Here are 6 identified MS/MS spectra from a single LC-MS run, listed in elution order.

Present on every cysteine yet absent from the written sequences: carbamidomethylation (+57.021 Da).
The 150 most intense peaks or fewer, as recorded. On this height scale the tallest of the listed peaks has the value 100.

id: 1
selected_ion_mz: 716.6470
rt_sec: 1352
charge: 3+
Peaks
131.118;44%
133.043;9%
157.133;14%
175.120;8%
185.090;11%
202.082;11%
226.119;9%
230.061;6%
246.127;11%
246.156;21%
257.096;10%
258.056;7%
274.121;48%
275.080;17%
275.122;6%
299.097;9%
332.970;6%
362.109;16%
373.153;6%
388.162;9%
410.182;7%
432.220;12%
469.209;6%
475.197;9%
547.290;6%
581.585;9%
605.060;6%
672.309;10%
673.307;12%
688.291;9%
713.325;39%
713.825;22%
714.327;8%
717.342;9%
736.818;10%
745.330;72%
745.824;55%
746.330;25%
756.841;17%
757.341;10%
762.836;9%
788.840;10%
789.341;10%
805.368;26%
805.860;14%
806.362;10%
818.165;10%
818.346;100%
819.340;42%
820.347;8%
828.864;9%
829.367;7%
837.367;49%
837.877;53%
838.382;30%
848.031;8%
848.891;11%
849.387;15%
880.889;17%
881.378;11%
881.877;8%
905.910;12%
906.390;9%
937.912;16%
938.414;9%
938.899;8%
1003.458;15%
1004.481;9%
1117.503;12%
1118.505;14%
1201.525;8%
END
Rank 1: LCNSPSPQM(ox)NGKPCEGEAR (0.99)
Assigned peaks: 175.12 (y1); 246.16 (y2); 432.22 (y4); 818.35 (y7); 1003.46 (y9); 1117.50 (y10); 745.33 (y13(2+)); 788.84 (y14(2+)); 837.37 (y15(2+)); 880.89 (y16(2+)); 937.91 (y17(2+)); 274.12 (b2); 388.16 (b3); 475.20 (b4); 688.29 (y12-NH3(2+)); 713.33 (y13-CH4SO(2+)); 736.82 (y13-NH3(2+)); 756.84 (y14-CH4SO(2+)); 805.37 (y15-CH4SO(2+)); 828.86 (y15-NH3(2+)); 848.89 (y16-CH4SO(2+)); 905.91 (y17-CH4SO(2+)); 246.13 (a2); 185.09 (SP internal); 202.08 (NS internal); 226.12 (PQ internal); 275.08 (CN internal); 362.11 (CNS internal); 373.15 (PQM(ox) internal); 672.31 (PQM(ox)NGK internal); 133.04 (imm(C(cam))); 275.12 (b2 isotope); 713.83 (y13-CH4SO(2+) isotope); 714.33 (y13-CH4SO(2+) 2nd isotope); 757.34 (y14-CH4SO(2+) isotope); 789.34 (y14(2+) isotope); 829.37 (y15-NH3(2+) isotope); 849.39 (y16-CH4SO(2+) isotope); 938.41 (y17(2+) isotope); 1118.51 (y10 isotope)

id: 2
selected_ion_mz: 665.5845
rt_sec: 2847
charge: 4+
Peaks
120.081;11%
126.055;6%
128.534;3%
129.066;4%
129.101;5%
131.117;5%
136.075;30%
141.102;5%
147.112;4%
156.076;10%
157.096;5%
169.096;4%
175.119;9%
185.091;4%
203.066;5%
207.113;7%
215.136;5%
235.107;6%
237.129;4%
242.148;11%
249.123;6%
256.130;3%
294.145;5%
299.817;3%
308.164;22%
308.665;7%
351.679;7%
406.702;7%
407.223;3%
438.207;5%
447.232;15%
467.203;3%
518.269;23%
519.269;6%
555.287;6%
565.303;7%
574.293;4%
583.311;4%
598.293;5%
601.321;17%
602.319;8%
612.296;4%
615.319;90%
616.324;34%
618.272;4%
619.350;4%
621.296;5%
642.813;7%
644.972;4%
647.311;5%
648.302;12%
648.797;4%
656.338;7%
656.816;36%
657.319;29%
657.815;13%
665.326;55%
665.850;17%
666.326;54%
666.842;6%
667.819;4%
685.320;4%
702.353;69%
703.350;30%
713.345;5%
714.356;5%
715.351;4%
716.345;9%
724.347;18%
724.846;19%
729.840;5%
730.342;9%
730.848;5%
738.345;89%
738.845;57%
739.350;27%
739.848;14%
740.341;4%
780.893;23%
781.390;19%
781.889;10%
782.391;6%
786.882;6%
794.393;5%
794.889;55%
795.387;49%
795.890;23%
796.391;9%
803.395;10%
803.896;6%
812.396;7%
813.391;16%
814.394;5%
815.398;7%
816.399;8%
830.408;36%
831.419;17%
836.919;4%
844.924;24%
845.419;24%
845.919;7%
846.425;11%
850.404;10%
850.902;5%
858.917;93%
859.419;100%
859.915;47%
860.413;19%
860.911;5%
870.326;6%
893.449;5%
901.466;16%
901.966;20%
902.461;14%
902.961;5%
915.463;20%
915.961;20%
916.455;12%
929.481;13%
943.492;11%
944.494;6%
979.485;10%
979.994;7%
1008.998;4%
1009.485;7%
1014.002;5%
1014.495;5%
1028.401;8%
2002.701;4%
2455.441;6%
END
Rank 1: ESRPHSRPYMAYLQIQSPAGQSR (0.99)
Assigned peaks: 175.12 (y1); 447.23 (y4); 518.27 (y5); 615.32 (y6); 308.16 (y6(2+)); 702.35 (y7); 351.68 (y7(2+)); 830.41 (y8); 943.49 (y9); 621.30 (b10(2+)); 656.82 (b11(2+)); 438.21 (b11(3+)); 738.35 (b12(2+)); 794.89 (b13(2+)); 858.92 (b14(2+)); 915.46 (b15(2+)); 979.49 (b16(2+)); 598.29 (y6-NH3); 685.32 (y7-NH3); 812.40 (y8-H2O); 813.39 (y8-NH3); 406.70 (y8-H2O(2+)); 929.48 (b8-H2O); 612.30 (b10-H2O(2+)); 648.30 (b11-NH3(2+)); 729.84 (b12-NH3(2+)); 850.40 (b14-NH3(2+)); 1014.00 (b17-H2O(2+)); 129.07 (AG internal); 141.10 (PA-CO internal); 157.10 (SP-CO internal); 169.10 (PA internal); 185.09 (SP internal); 207.11 (AY-CO internal); 235.11 (AY internal); 242.15 (LQ internal); 256.13 (SPA internal); 739.35 (PYMAYL internal); 136.08 (imm(Y)); 308.67 (y6(2+) isotope); 519.27 (y5 isotope); 616.32 (y6 isotope); 657.32 (b11(2+) isotope); 657.82 (b11(2+) 2nd isotope); 703.35 (y7 isotope); 738.85 (b12(2+) isotope); 795.39 (b13(2+) isotope); 795.89 (b13(2+) 2nd isotope); 796.39 (b13(2+) 3rd isotope); 814.39 (y8-NH3 isotope); 831.42 (y8 isotope); 850.90 (b14-NH3(2+) isotope); 859.42 (b14(2+) isotope); 859.92 (b14(2+) 2nd isotope); 860.41 (b14(2+) 3rd isotope); 915.96 (b15(2+) isotope); 916.46 (b15(2+) 2nd isotope); 944.49 (y9 isotope); 979.99 (b16(2+) isotope); 1014.50 (b17-H2O(2+) isotope)

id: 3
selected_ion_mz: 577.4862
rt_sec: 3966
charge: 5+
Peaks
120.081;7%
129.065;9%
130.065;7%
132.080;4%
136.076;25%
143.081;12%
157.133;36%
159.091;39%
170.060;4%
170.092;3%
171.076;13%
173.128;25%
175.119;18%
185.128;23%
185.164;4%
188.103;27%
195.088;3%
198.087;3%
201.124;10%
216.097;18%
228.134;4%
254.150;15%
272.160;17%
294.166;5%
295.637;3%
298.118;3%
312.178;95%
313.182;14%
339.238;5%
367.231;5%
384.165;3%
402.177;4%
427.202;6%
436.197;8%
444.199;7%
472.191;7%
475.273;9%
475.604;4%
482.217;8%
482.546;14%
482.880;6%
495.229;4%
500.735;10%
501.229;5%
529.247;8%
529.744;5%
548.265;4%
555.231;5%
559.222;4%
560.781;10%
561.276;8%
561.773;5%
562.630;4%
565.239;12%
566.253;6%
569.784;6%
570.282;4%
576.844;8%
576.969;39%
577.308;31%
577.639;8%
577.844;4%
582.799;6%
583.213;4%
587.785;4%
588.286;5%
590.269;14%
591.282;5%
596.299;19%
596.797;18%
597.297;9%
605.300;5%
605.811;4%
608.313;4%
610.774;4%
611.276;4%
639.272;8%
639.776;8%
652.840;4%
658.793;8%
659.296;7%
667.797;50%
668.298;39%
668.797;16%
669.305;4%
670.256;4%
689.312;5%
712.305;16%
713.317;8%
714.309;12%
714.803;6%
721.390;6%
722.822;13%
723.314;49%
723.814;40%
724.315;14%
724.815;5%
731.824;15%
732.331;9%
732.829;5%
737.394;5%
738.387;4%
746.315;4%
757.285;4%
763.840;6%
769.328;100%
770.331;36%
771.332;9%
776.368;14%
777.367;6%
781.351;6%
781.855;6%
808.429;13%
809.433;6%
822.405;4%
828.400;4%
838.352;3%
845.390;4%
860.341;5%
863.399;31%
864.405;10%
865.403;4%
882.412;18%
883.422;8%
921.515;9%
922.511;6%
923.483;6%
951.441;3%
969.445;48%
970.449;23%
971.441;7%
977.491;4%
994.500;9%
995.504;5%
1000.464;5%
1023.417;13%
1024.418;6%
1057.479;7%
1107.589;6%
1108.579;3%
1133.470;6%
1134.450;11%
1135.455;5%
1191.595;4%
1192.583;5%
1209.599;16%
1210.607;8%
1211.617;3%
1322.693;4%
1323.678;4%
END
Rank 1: NTWSILHTQGALVQGGYGHSSVYDHR (0.99)
Assigned peaks: 175.12 (y1); 312.18 (y2); 427.20 (y3); 590.27 (y4); 295.64 (y4(2+)); 776.37 (y6); 863.40 (y7); 1000.46 (y8); 500.74 (y8(2+)); 1057.48 (y9); 529.25 (y9(2+)); 610.77 (y10(2+)); 667.80 (y12(2+)); 731.82 (y13(2+)); 781.35 (y14(2+)); 216.10 (b2); 402.18 (b3); 569.78 (b10(2+)); 1209.60 (b11); 605.30 (b11(2+)); 1322.69 (b12); 294.17 (y2-H2O); 845.39 (y7-H2O); 658.79 (y12-H2O(2+)); 722.82 (y13-H2O(2+)); 723.31 (y13-NH3(2+)); 198.09 (b2-H2O); 384.17 (b3-H2O); 560.78 (b10-H2O(2+)); 561.28 (b10-NH3(2+)); 1191.60 (b11-H2O); 1192.58 (b11-NH3); 596.30 (b11-H2O(2+)); 652.84 (b12-H2O(2+)); 188.10 (a2); 129.07 (GA internal); 157.13 (AL-CO internal); 173.13 (SI-CO internal); 185.13 (AL internal); 195.09 (GH internal); 201.12 (SI internal); 228.13 (VQ internal); 136.08 (imm(Y)); 159.09 (imm(W)); 313.18 (y2 isotope); 529.74 (y9(2+) isotope); 561.77 (b10-NH3(2+) isotope); 570.28 (b10(2+) isotope); 596.80 (b11-H2O(2+) isotope); 597.30 (b11-H2O(2+) 2nd isotope); 611.28 (y10(2+) isotope); 659.30 (y12-H2O(2+) isotope); 668.30 (y12(2+) isotope); 668.80 (y12(2+) 2nd isotope); 669.31 (y12(2+) 3rd isotope); 723.81 (y13-NH3(2+) isotope); 724.32 (y13-NH3(2+) 2nd isotope); 724.82 (y13-NH3(2+) 3rd isotope); 732.33 (y13(2+) isotope); 732.83 (y13(2+) 2nd isotope); 777.37 (y6 isotope); 781.86 (y14(2+) isotope); 864.41 (y7 isotope); 865.40 (y7 2nd isotope); 1210.61 (b11 isotope); 1211.62 (b11 2nd isotope)

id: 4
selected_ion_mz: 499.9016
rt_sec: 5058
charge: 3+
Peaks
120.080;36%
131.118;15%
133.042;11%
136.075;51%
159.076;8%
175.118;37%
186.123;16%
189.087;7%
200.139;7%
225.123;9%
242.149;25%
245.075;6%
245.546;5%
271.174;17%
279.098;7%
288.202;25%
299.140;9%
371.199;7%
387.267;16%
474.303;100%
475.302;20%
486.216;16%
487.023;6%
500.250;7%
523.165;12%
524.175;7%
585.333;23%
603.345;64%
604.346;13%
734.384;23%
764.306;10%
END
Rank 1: LQEDYDMESVLR (0.99)
Assigned peaks: 175.12 (y1); 288.20 (y2); 387.27 (y3); 474.30 (y4); 603.35 (y5); 734.38 (y6); 242.15 (b2); 486.22 (b4); 764.31 (b6); 271.17 (y2-NH3); 585.33 (y5-H2O); 225.12 (b2-NH3); 245.08 (ED internal); 279.10 (DY internal); 523.17 (EDYD internal); 136.08 (imm(Y)); 475.30 (y4 isotope); 604.35 (y5 isotope)

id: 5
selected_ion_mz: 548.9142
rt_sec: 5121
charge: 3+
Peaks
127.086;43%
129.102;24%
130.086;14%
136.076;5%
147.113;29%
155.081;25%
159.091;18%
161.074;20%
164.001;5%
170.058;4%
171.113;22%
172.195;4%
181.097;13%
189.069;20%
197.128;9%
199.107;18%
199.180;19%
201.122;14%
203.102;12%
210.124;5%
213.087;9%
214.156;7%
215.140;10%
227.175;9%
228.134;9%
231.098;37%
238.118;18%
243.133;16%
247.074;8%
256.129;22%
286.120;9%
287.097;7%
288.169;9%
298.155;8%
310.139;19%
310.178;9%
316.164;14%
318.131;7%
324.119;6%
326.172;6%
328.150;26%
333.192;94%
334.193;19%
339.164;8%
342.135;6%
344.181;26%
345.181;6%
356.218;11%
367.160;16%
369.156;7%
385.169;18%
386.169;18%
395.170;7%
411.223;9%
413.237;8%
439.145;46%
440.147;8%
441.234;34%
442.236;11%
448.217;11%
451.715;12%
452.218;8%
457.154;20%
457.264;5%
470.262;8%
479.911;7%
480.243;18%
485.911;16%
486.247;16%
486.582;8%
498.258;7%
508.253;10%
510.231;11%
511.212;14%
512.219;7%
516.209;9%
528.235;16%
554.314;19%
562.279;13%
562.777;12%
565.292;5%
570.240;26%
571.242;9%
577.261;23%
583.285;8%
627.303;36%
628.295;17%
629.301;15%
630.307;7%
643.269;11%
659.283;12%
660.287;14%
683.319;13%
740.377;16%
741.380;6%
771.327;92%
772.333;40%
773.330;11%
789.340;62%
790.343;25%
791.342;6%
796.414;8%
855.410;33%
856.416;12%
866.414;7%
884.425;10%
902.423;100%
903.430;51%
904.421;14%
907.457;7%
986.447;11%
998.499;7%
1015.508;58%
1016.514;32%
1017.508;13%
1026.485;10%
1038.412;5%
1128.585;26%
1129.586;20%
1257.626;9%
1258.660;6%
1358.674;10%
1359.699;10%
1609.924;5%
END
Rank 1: QIGGDGMMDITDTYK (0.90)
Assigned peaks: 147.11 (y1); 310.18 (y2); 411.22 (y3); 627.30 (y5); 740.38 (y6); 855.41 (y7); 986.45 (y8); 528.24 (b6); 659.28 (b7); 129.10 (y1-H2O); 130.09 (y1-NH3); 339.16 (b4-NH3); 510.23 (b6-H2O); 511.21 (b6-NH3); 214.16 (a2); 136.08 (imm(Y)); 512.22 (b6-NH3 isotope); 741.38 (y6 isotope); 856.42 (y7 isotope)

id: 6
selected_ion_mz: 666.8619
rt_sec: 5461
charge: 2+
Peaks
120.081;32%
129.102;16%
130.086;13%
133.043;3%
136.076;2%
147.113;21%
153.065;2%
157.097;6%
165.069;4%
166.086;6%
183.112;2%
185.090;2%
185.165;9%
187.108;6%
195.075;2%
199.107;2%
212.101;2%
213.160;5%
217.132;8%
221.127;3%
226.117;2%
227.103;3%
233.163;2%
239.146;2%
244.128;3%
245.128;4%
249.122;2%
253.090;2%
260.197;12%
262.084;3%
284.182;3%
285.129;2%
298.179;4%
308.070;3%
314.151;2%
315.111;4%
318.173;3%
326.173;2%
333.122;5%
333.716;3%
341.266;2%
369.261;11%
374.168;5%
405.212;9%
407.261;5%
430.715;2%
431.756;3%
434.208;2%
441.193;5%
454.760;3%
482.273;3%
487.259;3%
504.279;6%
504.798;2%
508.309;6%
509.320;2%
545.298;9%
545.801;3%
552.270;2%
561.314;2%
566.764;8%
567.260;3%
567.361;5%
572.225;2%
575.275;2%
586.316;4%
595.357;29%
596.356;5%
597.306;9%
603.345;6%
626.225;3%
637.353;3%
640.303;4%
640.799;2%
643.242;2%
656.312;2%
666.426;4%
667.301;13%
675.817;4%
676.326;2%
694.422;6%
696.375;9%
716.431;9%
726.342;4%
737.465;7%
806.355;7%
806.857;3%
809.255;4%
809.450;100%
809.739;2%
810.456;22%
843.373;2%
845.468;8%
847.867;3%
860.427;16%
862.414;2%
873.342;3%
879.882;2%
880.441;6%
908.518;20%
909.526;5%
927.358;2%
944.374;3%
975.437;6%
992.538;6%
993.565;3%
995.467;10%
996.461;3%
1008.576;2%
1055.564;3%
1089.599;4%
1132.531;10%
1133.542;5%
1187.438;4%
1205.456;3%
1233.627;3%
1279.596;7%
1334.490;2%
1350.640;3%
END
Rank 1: VGSPFELVVSGNK (0.99)
Assigned peaks: 147.11 (y1); 318.17 (y3); 405.21 (y4); 504.28 (y5); 603.35 (y6); 716.43 (y7); 845.47 (y8); 992.54 (y9); 1089.60 (y10); 545.30 (y10(2+)); 1233.63 (y12); 157.10 (b2); 244.13 (b3); 130.09 (y1-NH3); 586.32 (y6-NH3); 226.12 (b3-H2O); 129.10 (a2); 374.17 (PFE internal); 120.08 (imm(F)); 545.80 (y10(2+) isotope)
Likely interfering peptide: LVRPEVDVM(ox)CTAFHDNEETFLK, 4+, precursor 667.32. Ions: 213.16 (b2); 260.20 (y2); 369.26 (b3); 407.26 (y3); 508.31 (y4); 595.36 (b5); 637.35 (y5); 694.42 (b6); 809.45 (b7); 880.44 (y7); 908.52 (b8); 995.47 (y8); 1132.53 (y9); 1279.60 (y10)

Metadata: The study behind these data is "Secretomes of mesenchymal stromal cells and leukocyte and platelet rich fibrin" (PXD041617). Sample species: Homo sapiens. Sample details: material: L-PRF conditioned medium; extract: conditioned medium, 3 kDa ultrafiltration. Digestion of the proteins employed trypsin. The mass spectrometer used was LTQ Orbitrap Elite, with HCD as the fragmentation method.